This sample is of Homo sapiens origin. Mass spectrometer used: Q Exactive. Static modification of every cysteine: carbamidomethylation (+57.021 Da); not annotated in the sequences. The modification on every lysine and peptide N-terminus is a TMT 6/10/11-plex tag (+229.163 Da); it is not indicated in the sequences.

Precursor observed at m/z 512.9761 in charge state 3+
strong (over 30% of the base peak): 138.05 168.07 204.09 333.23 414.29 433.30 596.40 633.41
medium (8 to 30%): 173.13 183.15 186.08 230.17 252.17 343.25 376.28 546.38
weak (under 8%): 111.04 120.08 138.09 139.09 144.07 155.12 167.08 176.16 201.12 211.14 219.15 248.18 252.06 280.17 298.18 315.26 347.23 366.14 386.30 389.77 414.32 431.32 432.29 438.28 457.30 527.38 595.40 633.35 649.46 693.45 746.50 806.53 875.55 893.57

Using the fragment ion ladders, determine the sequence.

From precursor m/z 512.9761 and charge 3+, the neutral mass comes to 1535.906 Da.

Stepping through the y ions from the C-terminus, beginning from water plus a proton (19.018):
y1 376.28: +357.26 = K(+229.16)
y2 433.30: +57.02 = G
y3 546.38: +113.08 = L/I
y4 633.41: +87.03 = S
y5 746.50: +113.09 = L/I
Beyond the last y ion, up to the whole peptide (MH+): 790.41 = a gap (residues unknown)

b ladder from the N-terminus, baseline proton = 1.007:
b1 343.25: +342.24 = L/I with the terminal +229.16
b2 414.29: +71.04 = A
b3 527.38: +113.09 = L/I

From b 527.38, y 746.50 and the neutral mass: 264.04 = a gap (residues unknown)

Putting the steps together: LAL[264.04 Da]LSLGK. This is not a full sequence. Leu and Ile weigh the same, so both are written L.

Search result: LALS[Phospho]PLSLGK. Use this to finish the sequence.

- S[Phospho]P: calculated 264.051, observed 264.04
Calculated mass 1535.909 Da; observed 1535.906 Da.

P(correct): 0.99
Peaks accounted for: y2 (433.30), b4-H3PO4 (596.40), y4 (633.41), b2 (414.29), int. LS-CO (173.13), intact tag (230.17), y3 (546.38), y1 (376.28), b1 (343.25), int. PL-CO (183.15), b3 (527.38), int. LS (201.12), a1 (315.26), b5-H3PO4 (693.45), int. PLS-H2O (280.17), b6-H3PO4 (806.53), int. PLS (298.18), a2 (386.30), int. PL (211.14), y5 (746.50), b7-H3PO4 (893.57)